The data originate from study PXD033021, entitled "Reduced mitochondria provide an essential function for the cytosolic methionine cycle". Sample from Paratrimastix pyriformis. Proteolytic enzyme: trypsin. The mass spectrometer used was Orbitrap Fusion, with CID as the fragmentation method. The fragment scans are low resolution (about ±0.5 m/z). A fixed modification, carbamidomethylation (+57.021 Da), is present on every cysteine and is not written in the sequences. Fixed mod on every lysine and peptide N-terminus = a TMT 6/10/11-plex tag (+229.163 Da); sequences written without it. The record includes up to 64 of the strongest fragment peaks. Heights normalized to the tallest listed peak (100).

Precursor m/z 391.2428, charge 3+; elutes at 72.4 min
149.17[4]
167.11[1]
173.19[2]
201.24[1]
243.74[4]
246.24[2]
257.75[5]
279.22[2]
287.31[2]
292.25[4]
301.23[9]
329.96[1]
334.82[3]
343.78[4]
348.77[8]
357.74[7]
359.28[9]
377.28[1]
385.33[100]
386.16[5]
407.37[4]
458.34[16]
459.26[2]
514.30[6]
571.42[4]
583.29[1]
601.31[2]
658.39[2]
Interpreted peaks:
- y3, 359.28
- y4, 458.34
- y5, 571.42
- y6, 658.39
- b1, 377.28
- b2, 514.30
- b2(2+), 257.75
- b3, 601.31
- b3(2+), 301.23
- b4(2+), 357.74
- b5(2+), 407.37
- b4-H2O(2+), 348.77
- precursor-H2O(3+), 385.33
- y4 13C, 459.26
ID: FHSLVLAR (prob. 99%)
Chemical formula: C52[13C]4H91N14[15N]O12
Theoretical neutral mass: 1170.7076 Da
Error: -0.9 ppm
Bond coverage: 5 of 7
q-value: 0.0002
Residues whose order the peaks leave open: L6-R8